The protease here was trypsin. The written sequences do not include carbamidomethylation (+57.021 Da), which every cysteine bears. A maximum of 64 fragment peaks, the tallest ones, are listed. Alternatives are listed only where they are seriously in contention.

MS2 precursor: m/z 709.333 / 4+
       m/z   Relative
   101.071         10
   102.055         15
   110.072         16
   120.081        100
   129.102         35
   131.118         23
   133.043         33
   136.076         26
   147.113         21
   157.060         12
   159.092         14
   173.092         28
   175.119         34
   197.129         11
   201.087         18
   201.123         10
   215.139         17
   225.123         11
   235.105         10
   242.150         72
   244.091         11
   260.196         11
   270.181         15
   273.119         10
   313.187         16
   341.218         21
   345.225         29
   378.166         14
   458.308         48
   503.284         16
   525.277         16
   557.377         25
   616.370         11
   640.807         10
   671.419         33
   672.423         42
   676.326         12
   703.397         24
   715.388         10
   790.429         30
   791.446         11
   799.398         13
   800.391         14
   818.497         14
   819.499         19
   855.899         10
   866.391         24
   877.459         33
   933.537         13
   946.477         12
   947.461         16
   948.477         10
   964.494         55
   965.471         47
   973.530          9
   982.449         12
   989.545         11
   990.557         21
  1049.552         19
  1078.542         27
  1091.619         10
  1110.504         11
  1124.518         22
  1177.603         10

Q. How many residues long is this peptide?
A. A total of 26 residues.

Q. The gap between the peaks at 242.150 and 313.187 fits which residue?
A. Here the gap is 71.037, a match for alanine (A) with its residue mass of 71.037.

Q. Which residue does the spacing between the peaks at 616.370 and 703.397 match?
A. Peak-to-peak difference 87.027; matches serine (S), residue mass 87.032.

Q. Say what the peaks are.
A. 147.113 (y1), 260.196 (y2), 503.284 (y4), 616.370 (y5), 703.397 (y6), 790.429 (y7), 877.459 (y8), 964.494 (y9), 1124.518 (y10), 242.150 (b2), 313.187 (b3), 640.807 (b11^2+), 676.326 (b12^2+), 855.899 (b16^2+), 129.102 (y1-18), 946.477 (y9-18), 947.461 (y9-17), 225.123 (b2-17), 273.119 (int(SNA)), 101.071 (immonium Q), 102.055 (immonium E), 110.072 (immonium H), 133.043 (immonium C(cam)), 159.092 (immonium W)

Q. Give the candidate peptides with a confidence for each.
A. LQAWVMHDIEGASSNACSSSSLNELK [almost certain, 98%]
Likely interfering peptide: AENQKLDFSTGNFNVLAVR/3 at m/z 708.37, with 175.119 (y1), 201.087 (b2), 345.225 (y3), 458.308 (y4), 557.377 (y5), 671.419 (y6), 799.398 (b7), 989.545 (y9)